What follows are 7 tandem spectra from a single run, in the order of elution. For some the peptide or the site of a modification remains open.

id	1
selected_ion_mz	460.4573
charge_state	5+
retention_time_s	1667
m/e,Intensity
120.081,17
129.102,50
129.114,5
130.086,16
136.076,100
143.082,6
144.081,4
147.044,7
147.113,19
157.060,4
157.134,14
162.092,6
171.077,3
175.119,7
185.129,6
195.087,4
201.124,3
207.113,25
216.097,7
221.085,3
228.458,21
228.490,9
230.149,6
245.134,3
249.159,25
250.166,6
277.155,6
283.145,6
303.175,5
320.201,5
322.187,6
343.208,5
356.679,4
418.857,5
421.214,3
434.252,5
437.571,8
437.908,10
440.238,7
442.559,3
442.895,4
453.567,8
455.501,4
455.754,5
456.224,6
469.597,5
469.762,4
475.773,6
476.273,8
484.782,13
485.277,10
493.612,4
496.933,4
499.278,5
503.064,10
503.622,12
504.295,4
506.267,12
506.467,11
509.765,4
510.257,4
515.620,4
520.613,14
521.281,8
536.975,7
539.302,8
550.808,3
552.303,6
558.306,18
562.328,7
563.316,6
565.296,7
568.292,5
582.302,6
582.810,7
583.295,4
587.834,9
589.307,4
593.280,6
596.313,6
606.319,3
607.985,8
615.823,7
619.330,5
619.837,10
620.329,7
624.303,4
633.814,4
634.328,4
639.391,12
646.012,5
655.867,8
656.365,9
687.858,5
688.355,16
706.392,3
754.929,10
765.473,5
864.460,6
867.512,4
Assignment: KESRPGLVTVTSSQSTPAKAPR selected as M+1
Reliability: weak, 50%
Lower-ranked matches: something else - weak, 50%
Fragment assignments: 175.119 y1 +R, 343.208 y3 +AP, 639.391 y6 +PAK, 320.201 y6++, 565.296 y11++, 615.823 y12++ +T, 867.512 b8, 434.252 b8++, 484.782 b9++ +T, 469.762 y9-NH3++, 475.773 b9-H2O++, 476.273 b9-NH3++, 619.837 b12-NH3++, 230.149 a2, 129.114 R immonium

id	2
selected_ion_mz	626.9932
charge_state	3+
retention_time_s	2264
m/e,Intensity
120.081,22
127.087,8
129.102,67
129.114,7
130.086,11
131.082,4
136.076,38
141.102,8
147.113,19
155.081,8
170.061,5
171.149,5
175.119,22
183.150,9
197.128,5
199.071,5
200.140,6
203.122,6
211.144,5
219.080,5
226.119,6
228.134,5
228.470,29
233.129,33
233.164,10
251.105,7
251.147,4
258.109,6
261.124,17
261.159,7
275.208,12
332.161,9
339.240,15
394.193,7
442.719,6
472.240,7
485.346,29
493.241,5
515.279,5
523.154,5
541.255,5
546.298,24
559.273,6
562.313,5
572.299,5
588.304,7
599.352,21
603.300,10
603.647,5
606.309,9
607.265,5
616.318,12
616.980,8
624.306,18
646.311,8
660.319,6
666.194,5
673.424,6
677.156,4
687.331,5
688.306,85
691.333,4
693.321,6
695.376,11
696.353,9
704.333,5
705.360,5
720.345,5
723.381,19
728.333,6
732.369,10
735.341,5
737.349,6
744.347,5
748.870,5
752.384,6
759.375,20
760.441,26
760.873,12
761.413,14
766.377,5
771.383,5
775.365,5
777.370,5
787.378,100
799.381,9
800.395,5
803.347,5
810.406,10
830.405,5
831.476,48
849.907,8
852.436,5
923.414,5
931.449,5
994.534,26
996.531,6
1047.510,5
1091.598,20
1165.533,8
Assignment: RPM[+15.9949]ASEVPYASGMPIKK selected as M+1
Reliability: very strong, 98%
PTMs: oxidation on M3; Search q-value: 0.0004
Fragment assignments: 147.113 y1 +K, 275.208 y2 +K, 485.346 y4 +PI, 760.441 y7 +SGM, 831.476 y8 +A, 994.534 y9 +Y, 1091.598 y10 +P, 546.298 y10++, 472.240 b4, 559.273 b5 +S, 688.306 b6 +E, 787.378 b7 +V, 394.193 b7++, 442.719 b8++ +P, 129.102 y1-H2O, 130.086 y1-NH3, 599.352 y5-NH3, 852.436 y16-H2O++, 541.255 b5-H2O, 723.381 b7-CH4SO, 129.114 a1, 660.319 a6, 183.150 internal-PI-CO, 197.128 internal-VP, 211.144 internal-PI, 219.080 internal-M[+15.9949]A, 233.129 internal-PY-CO, 261.124 internal-PY, 332.161 internal-PYA, 339.240 internal-PIK, 136.076 Y immonium

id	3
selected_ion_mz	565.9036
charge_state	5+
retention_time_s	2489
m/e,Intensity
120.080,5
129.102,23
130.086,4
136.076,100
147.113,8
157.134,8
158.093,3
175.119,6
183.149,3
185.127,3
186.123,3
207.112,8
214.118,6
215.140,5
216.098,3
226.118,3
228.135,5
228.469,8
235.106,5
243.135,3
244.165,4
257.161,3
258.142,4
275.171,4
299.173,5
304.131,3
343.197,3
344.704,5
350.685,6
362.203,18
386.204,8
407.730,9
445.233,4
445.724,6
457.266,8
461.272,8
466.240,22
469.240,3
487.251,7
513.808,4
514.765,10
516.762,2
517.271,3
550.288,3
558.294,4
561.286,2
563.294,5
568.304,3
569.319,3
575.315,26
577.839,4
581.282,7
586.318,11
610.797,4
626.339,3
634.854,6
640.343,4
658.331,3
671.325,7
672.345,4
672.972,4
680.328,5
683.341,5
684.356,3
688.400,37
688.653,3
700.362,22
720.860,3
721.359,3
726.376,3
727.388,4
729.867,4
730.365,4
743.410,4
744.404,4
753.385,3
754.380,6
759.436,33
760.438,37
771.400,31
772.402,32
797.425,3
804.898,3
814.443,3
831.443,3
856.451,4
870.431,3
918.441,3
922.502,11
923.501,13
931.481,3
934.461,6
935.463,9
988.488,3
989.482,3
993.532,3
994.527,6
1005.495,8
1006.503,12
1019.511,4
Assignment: QR[+14.0157]FHSPHQEPTVVNQIVPLSGERR
Reliability: very weak, 20%
Lower-ranked matches: QRFHSPHQE[+14.0157]PTVVNQIVPLSGERR - very weak, 15%; something else - moderate, 65%
Fragment assignments under the best match: 175.119 y1 +R, 814.443 y7, 407.730 y7++, 457.266 y8++ +V, 513.808 y9++ +I, 577.839 y10++ +Q, 634.854 y11++ +N, 516.762 b8++, 581.282 b9++ +E, 680.328 b11++ +PT, 729.867 b12++ +V, 158.093 y1-NH3, 350.685 y6-NH3++, 797.425 y7-NH3, 569.319 y10-NH3++, 626.339 y11-NH3++, 671.325 b11-H2O++, 720.860 b12-H2O++, 721.359 b12-NH3++, 120.080 F immonium, 730.365 b12++ M+1

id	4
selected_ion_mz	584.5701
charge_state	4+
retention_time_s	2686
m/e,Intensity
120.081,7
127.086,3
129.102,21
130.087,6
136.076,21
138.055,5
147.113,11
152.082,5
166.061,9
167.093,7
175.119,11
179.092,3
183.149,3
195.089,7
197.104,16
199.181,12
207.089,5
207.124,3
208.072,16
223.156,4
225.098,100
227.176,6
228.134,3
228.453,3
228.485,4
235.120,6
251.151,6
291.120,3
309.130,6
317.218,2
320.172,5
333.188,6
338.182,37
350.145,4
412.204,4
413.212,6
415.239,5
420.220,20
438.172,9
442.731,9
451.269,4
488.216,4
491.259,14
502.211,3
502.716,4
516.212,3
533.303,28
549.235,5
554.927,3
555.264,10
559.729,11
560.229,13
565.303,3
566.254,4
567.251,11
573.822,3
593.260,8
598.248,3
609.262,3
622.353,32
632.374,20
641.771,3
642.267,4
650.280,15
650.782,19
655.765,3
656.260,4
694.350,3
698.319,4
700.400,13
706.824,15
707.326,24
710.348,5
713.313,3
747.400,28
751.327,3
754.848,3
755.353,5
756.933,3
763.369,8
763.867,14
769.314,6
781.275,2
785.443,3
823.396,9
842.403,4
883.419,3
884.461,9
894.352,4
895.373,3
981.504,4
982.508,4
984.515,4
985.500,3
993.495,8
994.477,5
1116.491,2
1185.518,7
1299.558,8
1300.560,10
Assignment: KPHTTEEIGVPISRN[+0.9840]GSTLGLK
Reliability: moderate, 80%
Lower-ranked matches: something else - very weak, 20%
Fragment assignments: 147.113 y1 +K, 317.218 y3 +GL, 573.822 y11++, 622.353 y12++ +P, 415.239 y12+++, 700.400 y14++ +GV, 756.933 y15++ +I, 565.303 b5, 694.350 b6 +E, 823.396 b7 +E, 412.204 b7++, 993.495 b9 +IG, 129.102 y1-H2O, 130.087 y1-NH3

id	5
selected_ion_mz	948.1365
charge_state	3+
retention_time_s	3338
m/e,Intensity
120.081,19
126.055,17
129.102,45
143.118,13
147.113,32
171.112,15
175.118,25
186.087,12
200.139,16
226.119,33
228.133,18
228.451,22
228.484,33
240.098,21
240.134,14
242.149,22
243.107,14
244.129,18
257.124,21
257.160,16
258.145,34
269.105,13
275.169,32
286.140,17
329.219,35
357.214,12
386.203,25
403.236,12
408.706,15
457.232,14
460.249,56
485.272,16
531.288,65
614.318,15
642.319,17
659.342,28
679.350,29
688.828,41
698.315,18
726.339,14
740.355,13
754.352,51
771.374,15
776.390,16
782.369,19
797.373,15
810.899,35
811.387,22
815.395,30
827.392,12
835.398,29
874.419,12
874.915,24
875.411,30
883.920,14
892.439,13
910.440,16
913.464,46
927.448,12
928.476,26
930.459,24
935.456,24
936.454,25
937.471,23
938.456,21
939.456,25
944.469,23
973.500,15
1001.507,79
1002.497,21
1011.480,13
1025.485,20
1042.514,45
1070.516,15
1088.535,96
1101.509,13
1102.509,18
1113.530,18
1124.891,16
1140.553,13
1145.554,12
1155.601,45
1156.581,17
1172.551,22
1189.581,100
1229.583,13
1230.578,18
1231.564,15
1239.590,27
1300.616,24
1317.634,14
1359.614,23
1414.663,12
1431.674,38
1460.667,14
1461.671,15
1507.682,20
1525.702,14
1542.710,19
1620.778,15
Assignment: VSGLQGSDALNIQQNQTSGGS[+27.9949]LQAGQQK
Reliability: strong, 85%
Lower-ranked matches: something else - very weak, 15%
PTMs: formylation on S21; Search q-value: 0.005
Fragment assignments: 147.113 y1 +K, 275.169 y2 +Q, 403.236 y3 +Q, 460.249 y4 +G, 531.288 y5 +A, 659.342 y6 +Q, 944.469 y9 +GS[+27.9949]L, 1001.507 y10 +G, 1088.535 y11 +S, 1189.581 y12 +T, 1317.634 y13 +Q, 1431.674 y14 +N, 244.129 b3 +VSG, 357.214 b4 +L, 485.272 b5 +Q, 815.395 b9, 928.476 b10 +L, 1042.514 b11 +N, 1155.601 b12 +I, 129.102 y1-H2O, 257.160 y2-H2O, 258.145 y2-NH3, 386.203 y3-NH3, 642.319 y6-NH3, 927.448 y9-NH3, 1070.516 y11-H2O, 1172.551 y12-NH3, 1300.616 y13-NH3, 1414.663 y14-NH3, 1542.710 y15-NH3, 771.374 y15-H2O++, 835.398 y16-H2O++, 892.439 y17-NH3++, 226.119 b3-H2O, 726.339 b8-H2O, 797.373 b9-H2O, 1025.485 b11-NH3, 329.219 a4, 143.118 internal-GL-CO, 171.112 internal-GL, 186.087 internal-QG, 200.139 internal-LN-CO, 228.133 internal-LN, 242.149 internal-LQ, 243.107 internal-QN, 257.124 internal-QQ, 286.140 internal-GS[+27.9949]L

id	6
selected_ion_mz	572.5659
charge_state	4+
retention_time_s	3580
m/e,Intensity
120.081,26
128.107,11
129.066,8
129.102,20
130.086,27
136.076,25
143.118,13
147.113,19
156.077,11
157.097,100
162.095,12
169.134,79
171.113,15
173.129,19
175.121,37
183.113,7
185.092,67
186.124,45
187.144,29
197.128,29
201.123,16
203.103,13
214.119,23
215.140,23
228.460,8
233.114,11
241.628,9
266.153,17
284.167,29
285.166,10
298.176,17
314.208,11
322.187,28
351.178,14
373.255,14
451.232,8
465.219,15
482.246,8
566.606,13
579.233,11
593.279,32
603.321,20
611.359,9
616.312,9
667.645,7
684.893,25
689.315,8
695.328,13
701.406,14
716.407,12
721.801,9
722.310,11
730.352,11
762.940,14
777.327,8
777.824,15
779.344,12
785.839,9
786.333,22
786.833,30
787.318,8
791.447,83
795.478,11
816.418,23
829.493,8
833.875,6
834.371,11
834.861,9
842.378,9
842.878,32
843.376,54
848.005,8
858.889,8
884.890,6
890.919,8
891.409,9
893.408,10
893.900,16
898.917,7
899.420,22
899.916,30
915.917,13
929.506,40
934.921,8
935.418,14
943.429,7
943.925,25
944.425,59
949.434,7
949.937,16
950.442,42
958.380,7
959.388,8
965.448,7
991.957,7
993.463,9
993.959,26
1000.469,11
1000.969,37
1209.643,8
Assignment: HGGVNQLGGVFVNGRPLPDVVR
Reliability: strong, 90%
PTMs: none; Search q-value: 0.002
Fragment assignments: 175.121 y1 +R, 373.255 y3 +VV, 795.478 y7, 611.359 y11++, 684.893 y12++ +F, 762.940 y14++ +GV, 791.447 y15++ +G, 848.005 y16++ +L, 351.178 b4, 465.219 b5 +N, 233.114 b5++, 593.279 b6 +Q, 284.167 y5-H2O++, 451.232 b10-H2O++, 120.081 F immonium

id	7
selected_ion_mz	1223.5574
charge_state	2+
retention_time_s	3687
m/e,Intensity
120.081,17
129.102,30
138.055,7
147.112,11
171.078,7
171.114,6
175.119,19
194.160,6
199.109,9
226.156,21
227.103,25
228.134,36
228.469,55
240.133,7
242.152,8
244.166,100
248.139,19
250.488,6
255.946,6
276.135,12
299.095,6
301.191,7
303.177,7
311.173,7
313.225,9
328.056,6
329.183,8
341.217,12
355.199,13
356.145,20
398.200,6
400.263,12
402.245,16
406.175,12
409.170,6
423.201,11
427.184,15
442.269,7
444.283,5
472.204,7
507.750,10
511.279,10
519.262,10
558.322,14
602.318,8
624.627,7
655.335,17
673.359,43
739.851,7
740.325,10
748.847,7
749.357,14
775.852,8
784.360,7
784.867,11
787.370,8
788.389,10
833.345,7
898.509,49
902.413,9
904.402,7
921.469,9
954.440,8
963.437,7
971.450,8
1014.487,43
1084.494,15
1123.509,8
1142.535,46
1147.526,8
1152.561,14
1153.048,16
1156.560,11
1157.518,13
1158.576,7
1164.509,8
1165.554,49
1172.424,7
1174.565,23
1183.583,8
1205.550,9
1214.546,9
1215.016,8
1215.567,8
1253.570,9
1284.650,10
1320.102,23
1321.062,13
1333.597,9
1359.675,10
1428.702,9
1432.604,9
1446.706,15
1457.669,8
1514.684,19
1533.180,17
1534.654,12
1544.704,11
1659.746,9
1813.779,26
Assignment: GGLLTSEEDSGFSTS[+79.9663]PKDNSLPK
Reliability: strong, 85%
Lower-ranked matches: GGLLTSEEDSGFS[+79.9663]TSPKDNSLPK - very weak, 5%
PTMs: phosphorylation on S15
Fragment assignments under the best match: 147.112 y1 +K, 244.166 y2 +P, 444.283 y4 +SL, 558.322 y5 +N, 673.359 y6 +D, 898.509 y8 +PK, 1253.570 y11 +STS[+79.9663], 1457.669 y13 +GF, 1544.704 y14 +S, 1659.746 y15 +D, 228.134 b3 +GGL, 341.217 b4 +L, 442.269 b5 +T, 787.370 b8 +SEE, 902.413 b9 +D, 129.102 y1-H2O, 226.156 y2-H2O, 655.335 y6-H2O, 1359.675 y13-H3PO4, 1446.706 y14-H3PO4, 1157.518 y21-H2O++, 511.279 b6-H2O, 971.450 b10-H2O, 313.225 a4, 1174.565 prec-H3PO4++, 1214.546 prec-H2O++, 120.081 F immonium

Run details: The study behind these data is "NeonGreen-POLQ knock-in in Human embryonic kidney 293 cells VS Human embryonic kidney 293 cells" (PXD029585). The sample under study is from Homo sapiens. Sample details: strain: HEK-293T; material: nuclear extract; extract: mNeonGreen-Trap immunoprecipitation. Enzyme: trypsin. The instrument in this experiment was Orbitrap Exploris 480; ions were fragmented by HCD.